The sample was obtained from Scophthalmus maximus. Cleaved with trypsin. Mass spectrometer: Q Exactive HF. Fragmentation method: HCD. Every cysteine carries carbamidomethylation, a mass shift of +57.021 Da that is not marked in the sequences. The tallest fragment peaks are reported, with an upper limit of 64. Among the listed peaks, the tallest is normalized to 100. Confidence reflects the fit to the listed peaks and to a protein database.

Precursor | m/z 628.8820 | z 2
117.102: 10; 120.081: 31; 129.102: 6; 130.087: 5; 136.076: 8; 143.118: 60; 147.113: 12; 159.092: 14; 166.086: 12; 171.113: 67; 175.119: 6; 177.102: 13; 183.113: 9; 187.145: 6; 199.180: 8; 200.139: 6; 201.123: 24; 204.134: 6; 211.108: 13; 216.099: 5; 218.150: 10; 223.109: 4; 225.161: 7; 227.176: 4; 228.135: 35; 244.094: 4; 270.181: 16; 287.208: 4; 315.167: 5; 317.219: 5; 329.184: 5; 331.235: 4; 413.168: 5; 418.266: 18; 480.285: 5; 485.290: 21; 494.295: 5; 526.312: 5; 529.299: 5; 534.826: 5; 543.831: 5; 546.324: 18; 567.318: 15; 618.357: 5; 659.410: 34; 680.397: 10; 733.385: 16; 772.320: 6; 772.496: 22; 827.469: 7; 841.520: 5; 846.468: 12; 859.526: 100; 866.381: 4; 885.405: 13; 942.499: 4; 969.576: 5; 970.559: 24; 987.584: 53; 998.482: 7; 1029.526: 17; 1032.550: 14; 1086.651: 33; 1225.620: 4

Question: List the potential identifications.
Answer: AVVQSLLQSLAK
Match confidence: 0.99
Not ruled out: n/a

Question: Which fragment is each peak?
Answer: y1-H2O at 129.102; y1-NH3 at 130.087; a2 at 143.118; y1 at 147.113; b2 at 171.113; y2-H2O at 200.139; y2-NH3 at 201.123; internal QS at 216.099; y2 at 218.150; internal VQ at 228.135; b3 at 270.181; internal VQS at 315.167; internal QSL at 329.184; y3 at 331.235; y4 at 418.266; y9-H2O^2 at 485.290; y9^2 at 494.295; y5-NH3 at 529.299; y10-H2O^2 at 534.826; y10^2 at 543.831; y5 at 546.324; y6 at 659.410; y7 at 772.496; y8-H2O at 841.520; y8 at 859.526; y9-H2O at 969.576; y9-NH3 at 970.559; y9 at 987.584; y10 at 1086.651
Likely co-fragmented peptide: LLWIDTTIAGR (2+, m/z 629.86): y1 at 175.119; b2 at 227.176; y6 at 618.357; y7 at 733.385; y8 at 846.468; y9 at 1032.550